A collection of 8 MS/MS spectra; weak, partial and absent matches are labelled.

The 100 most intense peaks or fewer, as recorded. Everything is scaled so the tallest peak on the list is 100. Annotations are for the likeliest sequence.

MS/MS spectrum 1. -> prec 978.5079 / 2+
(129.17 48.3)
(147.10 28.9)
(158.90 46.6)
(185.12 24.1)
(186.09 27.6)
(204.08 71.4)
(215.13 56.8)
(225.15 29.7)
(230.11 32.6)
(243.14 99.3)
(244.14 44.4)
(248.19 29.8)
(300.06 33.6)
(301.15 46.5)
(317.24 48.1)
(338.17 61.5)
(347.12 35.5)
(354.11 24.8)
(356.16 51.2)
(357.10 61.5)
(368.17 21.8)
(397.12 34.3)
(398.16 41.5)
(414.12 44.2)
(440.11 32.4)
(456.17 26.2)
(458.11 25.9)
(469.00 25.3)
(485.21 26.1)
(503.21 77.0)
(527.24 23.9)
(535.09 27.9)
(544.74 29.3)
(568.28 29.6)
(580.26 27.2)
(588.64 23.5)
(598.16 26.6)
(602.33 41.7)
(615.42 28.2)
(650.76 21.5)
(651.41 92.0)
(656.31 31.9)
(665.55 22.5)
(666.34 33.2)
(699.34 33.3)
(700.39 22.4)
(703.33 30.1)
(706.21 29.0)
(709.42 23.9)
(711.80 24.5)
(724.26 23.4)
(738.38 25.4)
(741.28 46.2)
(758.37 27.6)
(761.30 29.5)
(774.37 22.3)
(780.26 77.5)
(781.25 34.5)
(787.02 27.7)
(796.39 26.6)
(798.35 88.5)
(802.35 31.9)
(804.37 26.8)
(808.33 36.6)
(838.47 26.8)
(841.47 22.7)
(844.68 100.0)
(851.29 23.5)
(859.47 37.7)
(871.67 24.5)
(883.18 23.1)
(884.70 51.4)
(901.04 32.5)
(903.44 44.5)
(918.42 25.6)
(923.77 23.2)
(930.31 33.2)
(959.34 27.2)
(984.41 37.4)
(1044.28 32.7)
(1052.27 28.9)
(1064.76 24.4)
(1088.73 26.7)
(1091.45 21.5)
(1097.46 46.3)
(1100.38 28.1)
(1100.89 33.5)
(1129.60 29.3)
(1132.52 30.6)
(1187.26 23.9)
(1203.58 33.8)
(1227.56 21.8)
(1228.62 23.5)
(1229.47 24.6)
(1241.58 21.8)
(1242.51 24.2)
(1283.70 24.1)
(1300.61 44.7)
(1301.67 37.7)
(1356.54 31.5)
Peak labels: 147.10 is y1+ +K, 204.08 is y2+ +G, 317.24 is y3+ +I, 503.21 is y4+ +W, 602.33 is y5+ +V, 703.33 is y6+ +T, 774.37 is y7+ +A, 903.44 is y8+ +E, 544.74 is y10++ +GK, 1203.58 is y11+ +N(deam), 1300.61 is y12+ +P, 650.76 is y12++, 243.14 is b2+ +EL, 356.16 is b3+ +L, 656.31 is b6+ +AND, 527.24 is b10++, 186.09 is y2-H2O+, 485.21 is y4-H2O+, 225.15 is b2-H2O+, 338.17 is b3-H2O+, 851.29 is b8-NH3+, 215.13 is a2+, 158.90 is imm. W, 1301.67 is y12+ isotope
Suggested sequence: ELLANDPN(deam)GKEATVWIGK, probable, 90%

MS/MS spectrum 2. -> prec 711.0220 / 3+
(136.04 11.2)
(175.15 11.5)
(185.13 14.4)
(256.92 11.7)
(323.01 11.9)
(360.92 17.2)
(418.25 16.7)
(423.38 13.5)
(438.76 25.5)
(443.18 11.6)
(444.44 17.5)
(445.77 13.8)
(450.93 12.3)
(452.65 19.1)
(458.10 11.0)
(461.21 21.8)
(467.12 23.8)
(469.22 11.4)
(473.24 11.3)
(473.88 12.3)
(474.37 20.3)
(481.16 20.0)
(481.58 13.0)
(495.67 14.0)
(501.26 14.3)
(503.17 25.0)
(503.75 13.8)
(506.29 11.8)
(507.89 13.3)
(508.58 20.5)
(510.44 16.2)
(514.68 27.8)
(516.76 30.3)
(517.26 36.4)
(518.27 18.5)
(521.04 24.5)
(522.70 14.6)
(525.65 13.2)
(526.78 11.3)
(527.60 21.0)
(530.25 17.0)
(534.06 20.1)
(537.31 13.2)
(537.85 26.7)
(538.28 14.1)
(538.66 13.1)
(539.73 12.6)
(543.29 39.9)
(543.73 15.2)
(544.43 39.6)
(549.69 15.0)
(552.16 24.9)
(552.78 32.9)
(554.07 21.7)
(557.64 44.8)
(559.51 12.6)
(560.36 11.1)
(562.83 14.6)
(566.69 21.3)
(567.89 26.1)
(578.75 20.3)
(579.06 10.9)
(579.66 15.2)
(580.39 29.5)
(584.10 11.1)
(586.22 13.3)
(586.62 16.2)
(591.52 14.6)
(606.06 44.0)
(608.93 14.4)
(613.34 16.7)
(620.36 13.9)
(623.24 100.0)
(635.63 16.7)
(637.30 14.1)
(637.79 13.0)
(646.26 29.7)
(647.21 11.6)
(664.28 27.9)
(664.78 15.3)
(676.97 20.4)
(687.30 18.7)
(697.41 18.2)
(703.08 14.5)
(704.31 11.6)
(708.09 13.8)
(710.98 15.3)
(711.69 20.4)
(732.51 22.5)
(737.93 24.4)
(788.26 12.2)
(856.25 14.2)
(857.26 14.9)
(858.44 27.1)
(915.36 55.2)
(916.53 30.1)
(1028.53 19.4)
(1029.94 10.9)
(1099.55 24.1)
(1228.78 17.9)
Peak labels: 175.15 is y1+ +R, 418.25 is y4+ +AAT, 517.26 is y5+ +V, 646.26 is y6+ +E, 915.36 is y9+ +GPD, 1028.53 is y10+ +L, 514.68 is y10++, 1099.55 is y11+ +A, 732.51 is y15++, 452.65 is b8++, 481.16 is b9++ +G, 516.76 is b10++ +A, 552.16 is b11++ +A, 608.93 is b12++ +L, 637.30 is b13++ +G, 857.26 is b17++, 543.29 is b11-H2O++, 858.44 is y8+ or y17++, 647.21 is y6+ isotope, 916.53 is y9+ isotope
Suggested sequence: KADTHDVHGAALGPDEVAATR, secure, 99%

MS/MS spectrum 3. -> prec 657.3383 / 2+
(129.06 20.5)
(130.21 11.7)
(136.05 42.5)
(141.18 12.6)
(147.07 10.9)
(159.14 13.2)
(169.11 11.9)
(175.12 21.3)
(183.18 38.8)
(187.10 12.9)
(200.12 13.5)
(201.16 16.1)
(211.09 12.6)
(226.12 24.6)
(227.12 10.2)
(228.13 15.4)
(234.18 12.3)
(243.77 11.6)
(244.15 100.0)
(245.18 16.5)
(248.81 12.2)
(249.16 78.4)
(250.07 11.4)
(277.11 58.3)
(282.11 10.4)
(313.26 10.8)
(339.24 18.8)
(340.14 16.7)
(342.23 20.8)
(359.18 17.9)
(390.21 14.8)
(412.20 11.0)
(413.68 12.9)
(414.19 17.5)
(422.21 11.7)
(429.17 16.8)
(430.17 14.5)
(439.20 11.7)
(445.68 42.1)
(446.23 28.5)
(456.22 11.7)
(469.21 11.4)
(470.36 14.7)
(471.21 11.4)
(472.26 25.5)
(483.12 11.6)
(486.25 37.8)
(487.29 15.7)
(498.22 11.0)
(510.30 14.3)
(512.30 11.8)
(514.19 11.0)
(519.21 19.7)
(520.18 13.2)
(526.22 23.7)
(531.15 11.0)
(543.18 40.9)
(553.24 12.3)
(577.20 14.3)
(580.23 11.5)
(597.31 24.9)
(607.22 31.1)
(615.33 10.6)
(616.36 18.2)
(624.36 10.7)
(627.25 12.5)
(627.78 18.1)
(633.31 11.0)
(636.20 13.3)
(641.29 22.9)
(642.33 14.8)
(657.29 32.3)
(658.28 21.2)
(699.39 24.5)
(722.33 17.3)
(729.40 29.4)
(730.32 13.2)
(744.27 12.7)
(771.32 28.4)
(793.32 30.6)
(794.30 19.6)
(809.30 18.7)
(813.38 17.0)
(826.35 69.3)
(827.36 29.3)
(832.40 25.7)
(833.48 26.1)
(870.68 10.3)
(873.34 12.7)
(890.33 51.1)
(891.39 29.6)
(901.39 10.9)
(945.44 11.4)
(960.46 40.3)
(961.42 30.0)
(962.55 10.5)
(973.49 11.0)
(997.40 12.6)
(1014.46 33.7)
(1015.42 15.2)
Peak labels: 147.07 is y1+ +K, 244.15 is y2+ +P, 359.18 is y3+ +D, 472.26 is y4+ +L, 699.39 is y6+ +NI, 813.38 is y7+ +N, 1014.46 is y9+ +NS, 187.10 is b2+ +AD, 414.19 is b4+ +IN, 615.33 is b6+ +SN, 729.40 is b7+ +N, 129.06 is y1-H2O+, 226.12 is y2-H2O+, 169.11 is b2-H2O+, 282.11 is b3-H2O+, 483.12 is b5-H2O+, 597.31 is b6-H2O+, 159.14 is a2+, 730.32 is b7+ isotope, 1015.42 is y9+ isotope
Suggested sequence: ADINSNNILDPK, secure, 99%

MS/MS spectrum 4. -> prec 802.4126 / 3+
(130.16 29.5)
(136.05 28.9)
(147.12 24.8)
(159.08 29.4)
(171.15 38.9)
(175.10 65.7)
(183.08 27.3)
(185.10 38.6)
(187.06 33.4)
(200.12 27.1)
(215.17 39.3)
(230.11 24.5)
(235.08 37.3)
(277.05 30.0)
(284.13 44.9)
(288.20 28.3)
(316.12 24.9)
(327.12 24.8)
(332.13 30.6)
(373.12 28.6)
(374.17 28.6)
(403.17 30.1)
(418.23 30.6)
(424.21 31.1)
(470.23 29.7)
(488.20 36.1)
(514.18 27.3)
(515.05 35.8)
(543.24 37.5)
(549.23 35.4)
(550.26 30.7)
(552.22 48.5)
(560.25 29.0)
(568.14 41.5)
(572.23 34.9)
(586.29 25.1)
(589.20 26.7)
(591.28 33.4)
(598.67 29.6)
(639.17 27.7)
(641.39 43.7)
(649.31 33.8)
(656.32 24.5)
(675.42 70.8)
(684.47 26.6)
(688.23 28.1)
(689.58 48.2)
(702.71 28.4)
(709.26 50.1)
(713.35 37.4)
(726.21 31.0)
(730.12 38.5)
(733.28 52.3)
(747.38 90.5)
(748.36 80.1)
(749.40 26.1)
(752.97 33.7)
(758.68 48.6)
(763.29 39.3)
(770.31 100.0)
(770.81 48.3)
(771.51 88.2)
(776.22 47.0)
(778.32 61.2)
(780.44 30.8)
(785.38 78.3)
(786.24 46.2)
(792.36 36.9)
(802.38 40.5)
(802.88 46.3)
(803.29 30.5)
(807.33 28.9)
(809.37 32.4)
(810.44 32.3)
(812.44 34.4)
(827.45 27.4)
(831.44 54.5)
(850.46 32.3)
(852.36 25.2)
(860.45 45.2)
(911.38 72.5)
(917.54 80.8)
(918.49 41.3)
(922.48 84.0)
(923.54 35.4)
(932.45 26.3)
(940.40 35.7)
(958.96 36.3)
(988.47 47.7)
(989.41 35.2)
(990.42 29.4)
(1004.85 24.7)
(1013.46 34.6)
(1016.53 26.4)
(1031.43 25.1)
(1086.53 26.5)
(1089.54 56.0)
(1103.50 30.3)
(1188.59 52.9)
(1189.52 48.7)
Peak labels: 175.10 is y1+ +R, 288.20 is y2+ +L, 747.38 is y6+, 860.45 is y7+ +L, 917.54 is y8+ +G, 988.47 is y9+ +A, 1089.54 is y10+ +T, 1188.59 is y11+ +V, 1016.53 is y19++, 277.05 is b2+ +M(ox)E, 688.23 is b6+, 1103.50 is b10+, 552.22 is b10++, 560.25 is y4-NH3+, 1086.53 is b10-NH3+, 586.29 is y11-NH3++ or y11-H2O++, 918.49 is y8+ isotope, 989.41 is y9+ isotope, 1189.52 is y11+ isotope
Suggested sequence: M(ox)EPGKEISNTIVTAGLGLC(cam)ELR via the M+1 peak, secure, 99%

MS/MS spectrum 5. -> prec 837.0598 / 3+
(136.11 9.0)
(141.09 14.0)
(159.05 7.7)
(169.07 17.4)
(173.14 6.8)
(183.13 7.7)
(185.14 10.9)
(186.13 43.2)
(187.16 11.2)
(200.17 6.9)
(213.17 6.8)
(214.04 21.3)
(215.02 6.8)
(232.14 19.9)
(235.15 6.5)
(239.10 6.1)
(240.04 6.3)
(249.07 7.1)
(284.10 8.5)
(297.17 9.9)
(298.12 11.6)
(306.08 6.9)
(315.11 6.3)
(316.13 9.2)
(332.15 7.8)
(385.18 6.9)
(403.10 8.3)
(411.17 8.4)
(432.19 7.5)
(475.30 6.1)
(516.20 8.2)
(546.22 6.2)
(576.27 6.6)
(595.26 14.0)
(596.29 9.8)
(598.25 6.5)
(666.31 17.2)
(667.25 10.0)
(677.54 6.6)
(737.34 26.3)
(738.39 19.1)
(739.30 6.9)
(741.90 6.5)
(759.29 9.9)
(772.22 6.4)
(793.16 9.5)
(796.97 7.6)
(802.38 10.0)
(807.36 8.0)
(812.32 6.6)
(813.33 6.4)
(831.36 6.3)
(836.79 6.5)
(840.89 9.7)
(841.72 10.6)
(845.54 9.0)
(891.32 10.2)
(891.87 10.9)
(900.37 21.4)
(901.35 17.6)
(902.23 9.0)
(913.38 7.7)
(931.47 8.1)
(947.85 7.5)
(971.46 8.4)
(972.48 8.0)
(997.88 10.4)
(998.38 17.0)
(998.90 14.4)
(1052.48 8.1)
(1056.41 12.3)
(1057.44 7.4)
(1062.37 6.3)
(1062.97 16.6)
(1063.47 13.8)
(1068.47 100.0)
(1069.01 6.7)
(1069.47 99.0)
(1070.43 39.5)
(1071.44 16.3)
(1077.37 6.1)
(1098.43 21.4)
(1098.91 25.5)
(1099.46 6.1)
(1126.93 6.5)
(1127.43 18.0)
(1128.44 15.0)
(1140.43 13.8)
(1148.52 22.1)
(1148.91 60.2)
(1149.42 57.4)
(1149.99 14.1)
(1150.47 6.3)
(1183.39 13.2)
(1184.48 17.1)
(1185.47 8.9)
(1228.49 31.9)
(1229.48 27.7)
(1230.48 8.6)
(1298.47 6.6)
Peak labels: -
Suggested sequence: unknown

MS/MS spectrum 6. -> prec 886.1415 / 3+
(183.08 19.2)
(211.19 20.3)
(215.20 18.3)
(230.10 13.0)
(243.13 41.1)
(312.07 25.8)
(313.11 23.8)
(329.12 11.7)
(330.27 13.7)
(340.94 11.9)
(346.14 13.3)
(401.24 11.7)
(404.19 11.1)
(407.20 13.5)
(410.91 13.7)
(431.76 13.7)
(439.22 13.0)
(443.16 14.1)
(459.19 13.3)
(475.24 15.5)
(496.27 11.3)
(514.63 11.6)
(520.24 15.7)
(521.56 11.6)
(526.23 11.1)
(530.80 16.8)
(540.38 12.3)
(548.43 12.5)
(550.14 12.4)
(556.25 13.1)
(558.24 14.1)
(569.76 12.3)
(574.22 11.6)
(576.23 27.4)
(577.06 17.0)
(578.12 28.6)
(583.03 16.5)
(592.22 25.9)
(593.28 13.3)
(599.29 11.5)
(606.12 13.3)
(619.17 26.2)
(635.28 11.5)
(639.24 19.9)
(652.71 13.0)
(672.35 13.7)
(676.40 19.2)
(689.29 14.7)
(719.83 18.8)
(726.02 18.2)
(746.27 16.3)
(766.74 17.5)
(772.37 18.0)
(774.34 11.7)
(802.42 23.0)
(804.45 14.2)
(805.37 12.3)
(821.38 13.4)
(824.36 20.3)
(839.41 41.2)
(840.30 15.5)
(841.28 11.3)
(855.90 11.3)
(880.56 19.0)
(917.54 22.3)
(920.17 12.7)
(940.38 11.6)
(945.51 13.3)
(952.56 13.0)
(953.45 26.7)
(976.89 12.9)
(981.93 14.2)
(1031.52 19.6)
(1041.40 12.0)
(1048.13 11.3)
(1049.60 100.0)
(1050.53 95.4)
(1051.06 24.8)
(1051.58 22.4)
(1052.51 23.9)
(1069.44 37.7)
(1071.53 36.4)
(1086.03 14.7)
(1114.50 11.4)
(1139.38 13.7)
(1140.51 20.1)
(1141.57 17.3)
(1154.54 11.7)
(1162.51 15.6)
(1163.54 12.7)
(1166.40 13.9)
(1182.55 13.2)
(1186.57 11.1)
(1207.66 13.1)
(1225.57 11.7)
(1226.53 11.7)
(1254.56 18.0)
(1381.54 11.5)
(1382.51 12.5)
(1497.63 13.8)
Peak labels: 676.40 is y6+, 839.41 is y7+ +Y, 952.56 is y8+ +L, 1049.60 is y9+ +P, 1114.50 is y19++, 1207.66 is y21++ +SV, 243.13 is b2+ +LE, 558.24 is b5+ +SVE, 1069.44 is b9+, 1182.55 is b10+ +L, 804.45 is b14++, 230.10 is y2-H2O+, 824.36 is b7-H2O+, 401.24 is a4+, 1154.54 is a10+, 215.20 is a2+ or b4++, 840.30 is y7+ isotope
Suggested sequence: LESVEFDNILAQLLPLYSDLLTK + a sodium ion in place of a proton (+21.982 Da) (site open), probable, 90%

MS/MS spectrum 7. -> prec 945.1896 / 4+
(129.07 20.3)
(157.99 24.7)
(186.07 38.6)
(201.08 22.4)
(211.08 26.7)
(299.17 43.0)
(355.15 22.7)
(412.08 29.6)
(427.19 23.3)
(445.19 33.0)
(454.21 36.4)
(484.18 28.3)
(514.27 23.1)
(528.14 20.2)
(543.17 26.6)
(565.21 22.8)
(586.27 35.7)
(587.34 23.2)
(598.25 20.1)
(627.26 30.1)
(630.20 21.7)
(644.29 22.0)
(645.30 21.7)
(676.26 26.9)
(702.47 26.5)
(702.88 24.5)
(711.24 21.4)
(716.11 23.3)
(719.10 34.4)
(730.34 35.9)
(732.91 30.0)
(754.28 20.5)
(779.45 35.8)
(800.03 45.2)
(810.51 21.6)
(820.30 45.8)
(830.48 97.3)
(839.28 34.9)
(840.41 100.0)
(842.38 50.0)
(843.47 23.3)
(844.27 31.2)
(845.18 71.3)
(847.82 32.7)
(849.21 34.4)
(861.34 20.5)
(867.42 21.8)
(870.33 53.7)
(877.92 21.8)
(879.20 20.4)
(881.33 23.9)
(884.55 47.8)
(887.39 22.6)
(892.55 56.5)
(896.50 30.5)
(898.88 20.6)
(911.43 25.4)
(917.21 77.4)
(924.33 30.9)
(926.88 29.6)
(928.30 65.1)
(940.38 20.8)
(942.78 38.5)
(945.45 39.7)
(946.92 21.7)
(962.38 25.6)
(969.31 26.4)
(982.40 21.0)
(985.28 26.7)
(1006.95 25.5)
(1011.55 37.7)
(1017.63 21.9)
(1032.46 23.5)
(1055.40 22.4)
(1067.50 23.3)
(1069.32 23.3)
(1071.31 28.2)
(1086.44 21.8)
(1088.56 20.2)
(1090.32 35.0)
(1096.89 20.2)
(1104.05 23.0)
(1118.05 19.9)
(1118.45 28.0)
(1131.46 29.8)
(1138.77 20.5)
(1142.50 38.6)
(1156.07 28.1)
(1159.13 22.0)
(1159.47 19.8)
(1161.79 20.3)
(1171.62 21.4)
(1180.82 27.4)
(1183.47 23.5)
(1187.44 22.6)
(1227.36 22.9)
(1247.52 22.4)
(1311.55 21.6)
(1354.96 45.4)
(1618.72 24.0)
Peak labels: 528.14 is y4+, 627.26 is y5+ +V, 1142.50 is y10+, 1618.72 is y14+, 1118.45 is y19++, 1354.96 is y23++, 186.07 is b2+ +AN, 299.17 is b3+ +L, 1069.32 is b10+, 942.78 is b17++, 1011.55 is b18++ +H, 1067.50 is y9-H2O+, 598.25 is b6-NH3+, 157.99 is a2+ or y1-NH3+, 711.24 is b7-H2O+ or y6-NH3+
Suggested sequence: ANLVGC(cam)NPGWAC(cam)ELNIDHHIEAYGLEN(deam)TVEHSR via the M+1 peak, uncertain, 45%; ANLVGC(cam)NPGWAC(cam)ELNIDHHIEAYGLENTVEHSR via the M+2 peak, outside chance, 10%

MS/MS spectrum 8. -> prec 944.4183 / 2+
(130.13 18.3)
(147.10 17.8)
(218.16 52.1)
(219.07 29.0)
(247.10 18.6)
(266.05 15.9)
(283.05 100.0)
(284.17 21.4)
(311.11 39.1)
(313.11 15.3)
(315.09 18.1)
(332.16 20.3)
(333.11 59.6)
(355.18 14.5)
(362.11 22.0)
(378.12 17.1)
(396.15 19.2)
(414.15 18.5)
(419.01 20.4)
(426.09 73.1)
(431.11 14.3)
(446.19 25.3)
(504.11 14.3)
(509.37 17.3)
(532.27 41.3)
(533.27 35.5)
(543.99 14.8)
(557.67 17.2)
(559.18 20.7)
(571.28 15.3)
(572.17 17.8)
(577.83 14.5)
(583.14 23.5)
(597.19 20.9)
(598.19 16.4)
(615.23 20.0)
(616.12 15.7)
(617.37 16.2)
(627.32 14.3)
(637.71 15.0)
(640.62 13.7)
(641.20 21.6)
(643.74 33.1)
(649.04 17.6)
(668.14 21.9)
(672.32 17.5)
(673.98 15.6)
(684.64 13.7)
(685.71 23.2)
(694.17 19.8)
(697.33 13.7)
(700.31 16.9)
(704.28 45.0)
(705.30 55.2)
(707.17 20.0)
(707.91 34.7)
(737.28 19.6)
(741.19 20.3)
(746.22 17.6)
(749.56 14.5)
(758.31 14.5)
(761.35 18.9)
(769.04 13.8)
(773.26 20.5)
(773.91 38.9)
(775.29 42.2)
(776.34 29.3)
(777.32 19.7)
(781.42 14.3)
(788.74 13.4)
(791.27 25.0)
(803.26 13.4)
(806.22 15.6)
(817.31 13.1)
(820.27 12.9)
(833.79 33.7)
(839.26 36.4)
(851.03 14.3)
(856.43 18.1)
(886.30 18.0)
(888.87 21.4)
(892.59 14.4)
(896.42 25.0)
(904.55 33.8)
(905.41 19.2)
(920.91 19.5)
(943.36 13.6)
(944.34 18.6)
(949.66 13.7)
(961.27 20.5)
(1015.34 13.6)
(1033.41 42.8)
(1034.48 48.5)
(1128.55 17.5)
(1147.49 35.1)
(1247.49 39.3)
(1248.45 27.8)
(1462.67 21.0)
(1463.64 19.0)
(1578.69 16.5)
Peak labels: 147.10 is y1+ +K, 218.16 is y2+ +A, 332.16 is y3+ +N, 532.27 is y5+ +SI, 704.28 is y7+ +GD, 775.29 is y8+ +A, 904.55 is y9+ +E, 1033.41 is y10+ +E, 1247.49 is y12+ +TL, 1462.67 is y15+ +GGT, 311.11 is b2+ +M(ox)Y, 426.09 is b3+ +N(deam), 641.20 is b6+ +GGT, 315.09 is y3-NH3+, 758.31 is y8-NH3+, 1128.55 is y11-H2O+, 283.05 is a2+, 905.41 is y9+ isotope, 1248.45 is y12+ isotope, 1463.64 is y15+ isotope
Suggested sequence: M(ox)YN(deam)GGTTLEEAGDSINAK, probable, 90%; M(ox)YNGGTTLEEAGDSIN(deam)AK, outside chance, 10%

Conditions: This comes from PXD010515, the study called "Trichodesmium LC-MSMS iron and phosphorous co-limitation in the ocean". Species of origin: Trichodesmium erythraeum IMS101. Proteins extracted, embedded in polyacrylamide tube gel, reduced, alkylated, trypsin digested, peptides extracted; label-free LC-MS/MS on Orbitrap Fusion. Sample conditions: strain: IMS101. Digest: trypsin. Measured on Orbitrap Fusion. Low-resolution MS/MS; allow 0.5 m/z on fragment masses.